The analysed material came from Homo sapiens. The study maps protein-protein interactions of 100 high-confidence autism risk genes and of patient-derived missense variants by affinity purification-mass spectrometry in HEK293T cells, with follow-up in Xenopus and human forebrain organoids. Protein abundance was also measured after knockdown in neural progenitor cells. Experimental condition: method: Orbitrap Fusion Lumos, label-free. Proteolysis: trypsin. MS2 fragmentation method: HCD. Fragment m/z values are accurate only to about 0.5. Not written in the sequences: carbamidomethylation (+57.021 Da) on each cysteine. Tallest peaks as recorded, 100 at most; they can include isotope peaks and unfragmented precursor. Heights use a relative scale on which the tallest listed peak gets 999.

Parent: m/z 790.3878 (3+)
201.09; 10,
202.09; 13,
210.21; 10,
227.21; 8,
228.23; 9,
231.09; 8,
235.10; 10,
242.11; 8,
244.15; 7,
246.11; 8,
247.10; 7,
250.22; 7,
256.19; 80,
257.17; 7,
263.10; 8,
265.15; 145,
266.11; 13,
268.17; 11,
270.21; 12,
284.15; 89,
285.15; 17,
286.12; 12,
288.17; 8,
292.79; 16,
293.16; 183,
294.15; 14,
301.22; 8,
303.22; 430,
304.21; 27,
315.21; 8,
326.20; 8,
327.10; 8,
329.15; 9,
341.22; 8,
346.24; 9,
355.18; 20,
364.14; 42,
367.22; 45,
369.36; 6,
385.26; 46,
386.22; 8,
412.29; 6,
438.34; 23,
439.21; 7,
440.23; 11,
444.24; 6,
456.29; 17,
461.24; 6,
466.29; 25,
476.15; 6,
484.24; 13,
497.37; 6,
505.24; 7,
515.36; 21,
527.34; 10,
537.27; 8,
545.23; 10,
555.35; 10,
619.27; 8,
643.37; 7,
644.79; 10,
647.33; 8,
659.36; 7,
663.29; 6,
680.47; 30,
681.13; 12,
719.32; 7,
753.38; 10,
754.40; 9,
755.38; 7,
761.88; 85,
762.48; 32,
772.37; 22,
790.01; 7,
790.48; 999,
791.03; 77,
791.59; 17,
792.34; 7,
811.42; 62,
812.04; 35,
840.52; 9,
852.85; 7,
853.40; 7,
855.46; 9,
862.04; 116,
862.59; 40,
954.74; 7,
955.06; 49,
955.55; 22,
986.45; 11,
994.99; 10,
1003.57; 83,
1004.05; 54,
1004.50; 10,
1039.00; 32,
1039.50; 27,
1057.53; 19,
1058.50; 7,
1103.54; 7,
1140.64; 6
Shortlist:
1) YEAPWTVYAMNWSVRPDKR (secure)
Mods: none | Molecular formula: C109H157N29O29S | Monoisotopic mass: 2368.1423 Da | Protein match: DDB1- and CUL4-associated factor 7 (DCAF7, P61962) | Residues: 13-31
Peak identities:
* 303.22 = y2
* 293.16 = b2
* 265.15 = a2
* 862.04 = y14++
* 761.88 = y12++
* 1003.57 = y16++
* 811.42 = y13++
* 955.06 = y15++
* 364.14 = b3
* 1039.00 = y17++
* 680.47 = y11++
* 515.36 = y4
* 644.79 = y10++
* 346.24 = b3-H2O